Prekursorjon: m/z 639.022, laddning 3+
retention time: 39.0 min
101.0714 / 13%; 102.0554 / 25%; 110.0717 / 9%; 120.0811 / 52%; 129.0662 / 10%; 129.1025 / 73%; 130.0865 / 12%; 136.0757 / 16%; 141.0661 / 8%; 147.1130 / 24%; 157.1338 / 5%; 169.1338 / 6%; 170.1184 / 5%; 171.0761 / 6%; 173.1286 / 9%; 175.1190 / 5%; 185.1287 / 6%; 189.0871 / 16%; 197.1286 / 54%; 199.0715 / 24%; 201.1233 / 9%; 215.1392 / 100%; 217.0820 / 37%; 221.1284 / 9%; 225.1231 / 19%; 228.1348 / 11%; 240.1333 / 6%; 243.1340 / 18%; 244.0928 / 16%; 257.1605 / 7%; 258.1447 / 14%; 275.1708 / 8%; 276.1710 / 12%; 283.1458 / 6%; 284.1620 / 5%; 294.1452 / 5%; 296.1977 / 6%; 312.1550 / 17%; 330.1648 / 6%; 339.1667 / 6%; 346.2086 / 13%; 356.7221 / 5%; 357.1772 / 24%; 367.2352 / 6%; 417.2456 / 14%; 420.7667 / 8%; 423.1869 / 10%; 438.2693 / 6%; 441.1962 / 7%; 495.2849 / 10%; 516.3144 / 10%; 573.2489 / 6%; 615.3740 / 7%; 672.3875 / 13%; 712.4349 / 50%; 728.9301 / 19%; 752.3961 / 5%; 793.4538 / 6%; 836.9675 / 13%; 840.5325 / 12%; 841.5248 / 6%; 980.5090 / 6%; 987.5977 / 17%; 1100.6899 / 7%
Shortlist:
1. EISELNELFKPVVAAQK (99%)
Monoisotopic mass: 1914.0462 Da; Matched intensity: 85%; Bond coverage: 13 of 16; Order not shown by the fragments: E1-I2, N6-E7, P11-V12
Interpreted peaks: 101.07: imm. Q; 102.06: a1; 120.08: imm. F; 129.10: y1-H2O; 130.09: y1-NH3; 147.11: y1; 169.13: int(PV-CO); 173.13: int(IS-CO); 189.09: int(SE-CO); 197.13: int(PV); 199.07: int(SE-H2O); 201.12: int(IS); 215.14: a2; 217.08: int(SE); 225.12: b2-H2O; 228.13: int(LN); 243.13: b2; 244.09: int(NE); 257.16: y2-H2O; 258.14: y2-NH3; 275.17: y2; 276.17: int(FK); 296.20: int(PVV); 312.16: b3-H2O; 330.16: b3; 339.17: int(ELN-H2O); 346.21: y3; 356.72: y7^2; 357.18: int(ELN); 367.24: int(PVVA); 417.25: y4; 420.77: y8^2; 438.27: int(PVVAA); 441.20: b4-H2O; 516.31: y5; 672.39: y12^2; 712.43: y7; 728.93: y13^2; 793.45: y14^2; 836.97: y15^2; 840.53: y8; 987.60: y9; 1100.69: y10

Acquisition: The protein sample was treated with trypsin for digestion. Instrument = Q Exactive HF.